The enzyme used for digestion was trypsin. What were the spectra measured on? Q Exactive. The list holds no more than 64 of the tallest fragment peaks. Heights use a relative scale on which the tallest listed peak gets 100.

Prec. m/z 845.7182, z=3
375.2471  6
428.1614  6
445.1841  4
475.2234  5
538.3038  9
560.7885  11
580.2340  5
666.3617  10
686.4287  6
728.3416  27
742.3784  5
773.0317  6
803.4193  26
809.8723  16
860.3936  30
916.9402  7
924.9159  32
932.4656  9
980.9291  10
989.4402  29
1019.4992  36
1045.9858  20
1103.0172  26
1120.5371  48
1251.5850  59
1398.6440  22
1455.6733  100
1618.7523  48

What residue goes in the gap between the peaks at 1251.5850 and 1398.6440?
The gap amounts to 147.0590; the matching residue is phenylalanine (F) at residue mass 147.0684.

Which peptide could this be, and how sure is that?
AMQNLEETYGFMTSEHQYISR
Confidence in the match: almost certain
Runners-up: -

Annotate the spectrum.
428.1614  b(4)-NH3
445.1841  b(4)
538.3038  y(4)
666.3617  y(5)
728.3416  y(12)^2+
803.4193  y(6)
809.8723  y(13)^2+
860.3936  y(14)^2+
924.9159  y(15)^2+
932.4656  y(7)
980.9291  y(16)-NH3^2+
989.4402  y(16)^2+
1019.4992  y(8)
1045.9858  y(17)^2+
1103.0172  y(18)^2+
1120.5371  y(9)
1251.5850  y(10)
1398.6440  y(11)
1455.6733  y(12)
1618.7523  y(13)

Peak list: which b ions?
b4.

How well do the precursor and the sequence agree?
Taking 845.7141 as the calculated m/z, the error equals +4.8 ppm.